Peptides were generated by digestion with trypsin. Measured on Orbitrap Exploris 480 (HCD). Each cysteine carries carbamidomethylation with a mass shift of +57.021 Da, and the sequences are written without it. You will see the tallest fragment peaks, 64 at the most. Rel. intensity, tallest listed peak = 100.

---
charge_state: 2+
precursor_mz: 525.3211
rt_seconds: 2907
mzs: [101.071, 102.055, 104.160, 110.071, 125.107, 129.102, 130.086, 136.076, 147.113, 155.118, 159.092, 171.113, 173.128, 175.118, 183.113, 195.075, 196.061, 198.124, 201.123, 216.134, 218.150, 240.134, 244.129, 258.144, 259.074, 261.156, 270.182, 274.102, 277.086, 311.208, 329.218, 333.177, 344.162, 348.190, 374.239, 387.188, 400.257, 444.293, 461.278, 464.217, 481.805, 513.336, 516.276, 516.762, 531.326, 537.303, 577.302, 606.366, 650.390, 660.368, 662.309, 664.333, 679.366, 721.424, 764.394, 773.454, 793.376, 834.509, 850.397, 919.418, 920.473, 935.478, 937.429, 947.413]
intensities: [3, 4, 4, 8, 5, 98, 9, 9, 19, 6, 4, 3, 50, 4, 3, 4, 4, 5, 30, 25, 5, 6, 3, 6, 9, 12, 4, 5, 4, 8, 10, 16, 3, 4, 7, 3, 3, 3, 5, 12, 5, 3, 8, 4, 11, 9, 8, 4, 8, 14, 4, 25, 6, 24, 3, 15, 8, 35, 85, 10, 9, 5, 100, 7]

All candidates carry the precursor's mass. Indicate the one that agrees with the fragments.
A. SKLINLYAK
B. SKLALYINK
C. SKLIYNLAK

Choice B (SKLALYINK). Matching the b and y ions to the spectrum gives 7 for A, 12 for B and 7 for C.

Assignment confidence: 99%
Assigned peaks: 129.102 = y1-H2O, 834.509 = y7, 216.134 = b2, 721.424 = y6, 147.113 = y1, 261.156 = y2, 329.218 = b3, 130.086 = y1-NH3, 136.076 = imm. Y, 537.303 = y4, 650.390 = y5, 311.208 = b3-H2O, 374.239 = y3, 198.124 = b2-H2O, 481.805 = y8^2+, 461.278 = internal LALY, 348.190 = internal ALY, 400.257 = b4, 244.129 = y2-NH3, 513.336 = b5